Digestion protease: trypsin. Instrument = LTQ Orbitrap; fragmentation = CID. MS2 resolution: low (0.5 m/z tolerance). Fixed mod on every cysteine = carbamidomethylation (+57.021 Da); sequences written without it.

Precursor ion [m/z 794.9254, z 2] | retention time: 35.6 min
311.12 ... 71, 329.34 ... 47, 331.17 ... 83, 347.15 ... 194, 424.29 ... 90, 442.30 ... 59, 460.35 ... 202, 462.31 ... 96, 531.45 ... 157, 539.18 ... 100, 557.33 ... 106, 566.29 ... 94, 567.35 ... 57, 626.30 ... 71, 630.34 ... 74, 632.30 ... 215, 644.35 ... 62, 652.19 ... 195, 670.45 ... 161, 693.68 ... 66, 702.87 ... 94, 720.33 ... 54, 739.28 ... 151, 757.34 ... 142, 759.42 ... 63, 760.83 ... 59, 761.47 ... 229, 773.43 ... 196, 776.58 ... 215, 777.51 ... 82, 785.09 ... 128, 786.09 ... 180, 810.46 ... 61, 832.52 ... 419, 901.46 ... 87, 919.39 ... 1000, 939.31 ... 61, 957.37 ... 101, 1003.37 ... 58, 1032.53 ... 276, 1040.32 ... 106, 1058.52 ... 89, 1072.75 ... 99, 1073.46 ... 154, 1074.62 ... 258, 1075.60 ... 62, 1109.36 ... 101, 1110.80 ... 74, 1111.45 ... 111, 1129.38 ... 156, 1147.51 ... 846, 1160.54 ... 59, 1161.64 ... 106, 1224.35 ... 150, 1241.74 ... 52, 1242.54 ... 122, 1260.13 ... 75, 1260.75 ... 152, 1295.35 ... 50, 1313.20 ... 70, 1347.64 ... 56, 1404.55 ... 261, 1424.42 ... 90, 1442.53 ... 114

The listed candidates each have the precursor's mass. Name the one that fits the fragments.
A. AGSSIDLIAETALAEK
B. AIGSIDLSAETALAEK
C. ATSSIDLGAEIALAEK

Option B, AIGSIDLSAETALAEK.

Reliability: high, 99%
Ion assignments: 919.39 -> y9 | 1147.51 -> y11 | 832.52 -> y8 | 1032.53 -> y10 | 1404.55 -> y14 | 761.47 -> y7 | 632.30 -> y6 | 460.35 -> y4 or y9 2+ | 652.19 -> b7-H2O | 347.15 -> y3 | 786.09 -> precursor-H2O 2+ | 670.45 -> b7 | 531.45 -> y5 | 1129.38 -> b12 | 1260.75 -> y12 | 739.28 -> b8-H2O | 757.34 -> b8 | 1242.54 -> b13 | 1442.53 -> b15 | 1111.45 -> b12-H2O | 557.33 -> b6 | 957.37 -> b10 | 539.18 -> b6-H2O | 702.87 -> y14 2+ | 424.29 -> b5-H2O | 1058.52 -> b11 | 901.46 -> y9-H2O | 311.12 -> b4-H2O | 759.42 -> y15 2+ | 810.46 -> b9-H2O | 939.31 -> b10-H2O | 1347.64 -> y13